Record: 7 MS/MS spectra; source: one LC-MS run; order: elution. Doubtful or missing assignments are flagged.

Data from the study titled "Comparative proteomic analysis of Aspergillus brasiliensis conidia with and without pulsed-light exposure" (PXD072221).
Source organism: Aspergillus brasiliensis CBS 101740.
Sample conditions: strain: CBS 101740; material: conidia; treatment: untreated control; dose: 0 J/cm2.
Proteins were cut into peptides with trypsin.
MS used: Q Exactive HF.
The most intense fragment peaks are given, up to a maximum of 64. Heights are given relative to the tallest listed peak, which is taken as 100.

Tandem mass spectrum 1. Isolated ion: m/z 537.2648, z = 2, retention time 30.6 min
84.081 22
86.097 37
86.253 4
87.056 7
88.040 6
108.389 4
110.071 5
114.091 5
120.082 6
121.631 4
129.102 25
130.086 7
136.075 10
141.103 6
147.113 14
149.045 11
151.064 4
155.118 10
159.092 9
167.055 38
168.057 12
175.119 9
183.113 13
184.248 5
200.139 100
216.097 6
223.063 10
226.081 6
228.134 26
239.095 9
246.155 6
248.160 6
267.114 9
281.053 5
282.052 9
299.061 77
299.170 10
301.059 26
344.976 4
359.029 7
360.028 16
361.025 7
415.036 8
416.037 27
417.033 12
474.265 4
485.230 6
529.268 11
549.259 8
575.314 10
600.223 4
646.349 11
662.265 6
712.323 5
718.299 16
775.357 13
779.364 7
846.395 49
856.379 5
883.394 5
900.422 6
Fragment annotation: y1 (147.113), y2 (248.160), y5 (662.265), y6 (775.357), y7 (846.395), b2 (228.134), b3 (299.170), b5 (549.259), b6 (712.323), y1-H2O (129.102), y1-NH3 (130.086), a1 (87.056), a2 (200.139), Imm-K-NH3 (84.081), Imm-L/I (86.097), Imm-Y (136.075)
Top hit: NIAIDYNTK with a sodium ion in place of a proton (+21.982 Da); the site is not settled
Confidence in the match: 0.90
Alternatives: n/a

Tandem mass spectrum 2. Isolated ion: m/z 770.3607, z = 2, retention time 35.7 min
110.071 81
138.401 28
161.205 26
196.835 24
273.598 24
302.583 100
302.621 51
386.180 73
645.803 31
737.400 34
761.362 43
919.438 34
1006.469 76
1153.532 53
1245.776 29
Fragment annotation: y9 (761.362), y11 (919.438), y12 (1006.469), y13 (1153.532), y14²⁺ (645.803), b3 (386.180), Imm-H (110.071)
Top hit: TFHFSTGPGGGGGGFR at M+1
Confidence in the match: 0.90
Alternatives: n/a
Elemental formula: C69H95N21O20

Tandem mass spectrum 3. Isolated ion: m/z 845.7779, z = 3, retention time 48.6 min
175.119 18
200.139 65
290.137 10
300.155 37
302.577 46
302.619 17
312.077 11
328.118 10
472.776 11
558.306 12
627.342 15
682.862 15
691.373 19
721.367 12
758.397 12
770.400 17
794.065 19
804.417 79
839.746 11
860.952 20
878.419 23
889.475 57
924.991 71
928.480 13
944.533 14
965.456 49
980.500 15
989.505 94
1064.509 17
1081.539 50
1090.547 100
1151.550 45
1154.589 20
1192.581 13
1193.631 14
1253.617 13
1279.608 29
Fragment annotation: y1 (175.119), y8 (944.533), y8²⁺ (472.776), y11²⁺ (627.342), y12²⁺ (691.373), y14²⁺ (804.417), y15²⁺ (860.952), y16²⁺ (889.475), y17²⁺ (924.991), y18²⁺ (989.505), y19²⁺ (1090.547), b5 (558.306), b7 (758.397), b9 (928.480), b11 (1154.589), y12-NH3²⁺ (682.862), y18-H2O²⁺ (980.500), y19-H2O²⁺ (1081.539), a3 (200.139)
Top hit: GVAKW(ox)EAGLPEQPPDRPFAGLQR
Confidence in the match: 0.40
Alternatives: something else (confidence 0.60)

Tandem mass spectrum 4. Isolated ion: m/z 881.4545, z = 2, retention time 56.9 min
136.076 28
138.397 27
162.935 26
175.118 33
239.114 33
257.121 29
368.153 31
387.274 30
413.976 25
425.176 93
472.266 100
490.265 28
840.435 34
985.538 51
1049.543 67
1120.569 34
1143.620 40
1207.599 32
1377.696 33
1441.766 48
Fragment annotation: y1 (175.118), y3 (490.265), y8 (1049.543), y9 (1120.569), y10 (1207.599), y12 (1377.696), b2 (257.121), y8-CH4SO (985.538), y13-CH4SO (1441.766), b2-H2O (239.114), b3-NH3 (368.153), b4-NH3 (425.176)
Top hit: QQQGLSAPTTLM(ox)W(ox)LR
Confidence in the match: 0.40
Alternatives: something else (confidence 0.60)

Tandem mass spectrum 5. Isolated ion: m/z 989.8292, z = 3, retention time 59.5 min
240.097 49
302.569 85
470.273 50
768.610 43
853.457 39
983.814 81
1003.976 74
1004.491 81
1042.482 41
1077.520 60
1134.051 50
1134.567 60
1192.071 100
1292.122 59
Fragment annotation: y4 (470.273), y16²⁺ (853.457), y19²⁺ (1003.976), y20²⁺ (1077.520), b21²⁺ (1134.051), b2-NH3 (240.097), precursor-NH3³⁺ (983.814)
Top hit: QQQSIDLFADDDIAPPARPSTTEPTPR at M+1
Confidence in the match: 0.60
Alternatives: something else (confidence 0.40)

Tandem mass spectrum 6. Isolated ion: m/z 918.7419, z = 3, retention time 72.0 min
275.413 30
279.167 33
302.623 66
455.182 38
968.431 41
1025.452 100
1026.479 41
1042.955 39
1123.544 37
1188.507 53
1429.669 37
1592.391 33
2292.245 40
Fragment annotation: y7 (968.431), y8 (1025.452), y9 (1188.507)
Top hit: VLIC(cam)QTDEQFEMAYGC(cam)VNQYER at M+1
Confidence in the match: 0.60
Alternatives: something else (confidence 0.40)

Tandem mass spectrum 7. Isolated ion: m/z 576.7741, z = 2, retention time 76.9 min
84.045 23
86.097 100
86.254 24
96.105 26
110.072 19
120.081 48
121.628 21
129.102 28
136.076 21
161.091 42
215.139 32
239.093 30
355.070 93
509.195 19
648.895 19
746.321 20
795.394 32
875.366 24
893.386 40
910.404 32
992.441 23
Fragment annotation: y2 (161.091), y8 (795.394), y9 (910.404), b8 (893.386), b9 (992.441), b7-H2O (746.321), b8-H2O (875.366), a2 (215.139), Imm-E-H2O (84.045), Imm-L/I (86.097)
Top hit: ELDGLVDEVAA + a sodium ion in place of a proton (+21.982 Da) (site open)
Confidence in the match: 0.40
Alternatives: something else (confidence 0.60)